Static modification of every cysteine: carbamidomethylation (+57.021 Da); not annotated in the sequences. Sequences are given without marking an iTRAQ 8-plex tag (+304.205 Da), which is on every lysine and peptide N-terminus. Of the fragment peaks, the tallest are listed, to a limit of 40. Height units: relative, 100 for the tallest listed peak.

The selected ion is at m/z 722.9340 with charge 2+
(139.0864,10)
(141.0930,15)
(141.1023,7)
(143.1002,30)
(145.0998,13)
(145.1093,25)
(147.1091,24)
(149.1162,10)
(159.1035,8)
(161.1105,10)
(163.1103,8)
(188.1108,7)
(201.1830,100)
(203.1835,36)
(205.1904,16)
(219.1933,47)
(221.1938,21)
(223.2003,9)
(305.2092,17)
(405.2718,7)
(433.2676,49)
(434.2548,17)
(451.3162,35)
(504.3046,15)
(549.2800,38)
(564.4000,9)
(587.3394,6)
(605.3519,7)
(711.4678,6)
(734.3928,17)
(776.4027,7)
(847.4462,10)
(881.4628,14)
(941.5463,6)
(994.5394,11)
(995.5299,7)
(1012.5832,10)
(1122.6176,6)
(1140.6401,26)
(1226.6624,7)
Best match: QATEFLK [99%]
Mods: only the fixed ones
Intensity explained: 29%
Protein match: VWFA domain-containing protein (MAE_06250, B0JPD6)
Residues: 156-162
Species: Microcystis aeruginosa
Precursor neutral mass: 1443.853 Da
Order not fixed by the main ion series: none
Labelled peaks:
(139.0864,10) "n/a"
(141.0930,15) "n/a"
(141.1023,7) "n/a"
(143.1002,30) "n/a"
(145.0998,13) "n/a"
(145.1093,25) "n/a"
(147.1091,24) "n/a"
(149.1162,10) "n/a"
(159.1035,8) "n/a"
(161.1105,10) "n/a"
(163.1103,8) "n/a"
(188.1108,7) "n/a"
(201.1830,100) "n/a"
(203.1835,36) "n/a"
(205.1904,16) "n/a"
(219.1933,47) "n/a"
(221.1938,21) "n/a"
(223.2003,9) "n/a"
(305.2092,17) "tag ion"
(405.2718,7) "a(1)"
(433.2676,49) "b(1)"
(434.2548,17) "n/a"
(451.3162,35) "y(1)"
(504.3046,15) "b(2)"
(549.2800,38) "n/a"
(564.4000,9) "y(2)"
(587.3394,6) "b(3)-H2O"
(605.3519,7) "b(3)"
(711.4678,6) "y(3)"
(734.3928,17) "b(4)"
(776.4027,7) "n/a"
(847.4462,10) "n/a"
(881.4628,14) "b(5)"
(941.5463,6) "y(5)"
(994.5394,11) "b(6)"
(995.5299,7) "n/a"
(1012.5832,10) "y(6)"
(1122.6176,6) "n/a"
(1140.6401,26) "n/a"
(1226.6624,7) "n/a"

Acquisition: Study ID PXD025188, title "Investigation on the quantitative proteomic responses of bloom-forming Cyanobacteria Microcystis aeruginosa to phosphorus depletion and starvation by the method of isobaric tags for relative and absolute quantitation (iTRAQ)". In terms of species, the sample is from Microcystis aeruginosa. enzyme=trypsin. MS/MS on Q Exactive HF, fragmentation by HCD.